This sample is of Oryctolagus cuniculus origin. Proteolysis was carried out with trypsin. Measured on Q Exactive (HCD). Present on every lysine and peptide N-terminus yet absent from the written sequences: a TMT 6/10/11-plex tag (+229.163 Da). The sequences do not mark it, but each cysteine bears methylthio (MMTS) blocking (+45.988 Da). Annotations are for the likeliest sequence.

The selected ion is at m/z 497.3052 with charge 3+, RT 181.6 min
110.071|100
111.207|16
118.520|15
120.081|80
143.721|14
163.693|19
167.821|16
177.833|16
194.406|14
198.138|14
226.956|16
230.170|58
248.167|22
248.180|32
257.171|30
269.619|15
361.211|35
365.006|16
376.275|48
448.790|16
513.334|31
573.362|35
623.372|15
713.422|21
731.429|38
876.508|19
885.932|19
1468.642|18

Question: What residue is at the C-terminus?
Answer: Lysine (K).

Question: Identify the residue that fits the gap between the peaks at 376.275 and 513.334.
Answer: The difference is 137.059, which corresponds to histidine (H), residue mass 137.059.

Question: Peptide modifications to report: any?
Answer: No modifications to list.

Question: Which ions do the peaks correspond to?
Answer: 376.275 -> y1, 513.334 -> y2, 257.171 -> y2 2+, 361.211 -> b1, 573.362 -> b3, 731.429 -> b5, 713.422 -> b5-H2O, 110.071 -> Imm-H, 120.081 -> Imm-F, 230.170 -> tag ion

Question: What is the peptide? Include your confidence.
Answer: MLVGTVFHK
Confidence in the match: 0.98
Could also be: none found